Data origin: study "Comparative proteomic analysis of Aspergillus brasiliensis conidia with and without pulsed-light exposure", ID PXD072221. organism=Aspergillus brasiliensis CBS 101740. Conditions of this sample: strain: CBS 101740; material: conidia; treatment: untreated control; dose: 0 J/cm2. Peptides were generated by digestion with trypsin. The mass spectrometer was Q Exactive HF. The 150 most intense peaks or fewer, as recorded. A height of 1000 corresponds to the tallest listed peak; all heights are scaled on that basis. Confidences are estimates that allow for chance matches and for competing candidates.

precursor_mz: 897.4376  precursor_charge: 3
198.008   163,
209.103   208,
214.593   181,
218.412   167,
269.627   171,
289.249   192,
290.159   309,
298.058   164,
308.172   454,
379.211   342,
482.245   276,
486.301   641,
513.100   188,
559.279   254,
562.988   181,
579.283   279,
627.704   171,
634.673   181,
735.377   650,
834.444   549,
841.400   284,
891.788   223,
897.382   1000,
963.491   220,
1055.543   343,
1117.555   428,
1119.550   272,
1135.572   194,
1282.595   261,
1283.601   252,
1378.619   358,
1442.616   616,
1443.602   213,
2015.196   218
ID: AVHAAEGVVEATIC[Carbamidomethyl]YSGDM[Oxidation]LNPNKK
Probability: 90%
Modified residues: carbamidomethylation on C14 and oxidation on M19; Chemical formula: C114H184N32O39S2; Calculated monoisotopic mass: 2689.2840 Da; Precursor mass error: +2.6 ppm; Bonds covered: 11 of 24; Source protein: Pyruvate carboxylase (ASPBRDRAFT_127560, A0A1L9UI34); Organism: Aspergillus brasiliensis; Neutral mass: 2689.291 Da; Order taken from the database: A1-H3, A5-E6, G7-V8, A11-T12, S16-N21, P22-K25
Labelled peaks: [(735.377, "b8"), (486.301, "y4"), (1442.616, "y12"), (834.444, "b9"), (308.172, "b3"), (1117.555, "b12-18"), (1055.543, "y10-64"), (379.211, "b4"), (290.159, "b3-18"), (579.283, "b6"), (482.245, "b10(2+)"), (1119.550, "y10"), (1282.595, "y11"), (559.279, "b12-18(2+)"), (1283.601, "y11 isotope"), (963.491, "b10"), (209.103, "int HA"), (1135.572, "b12")]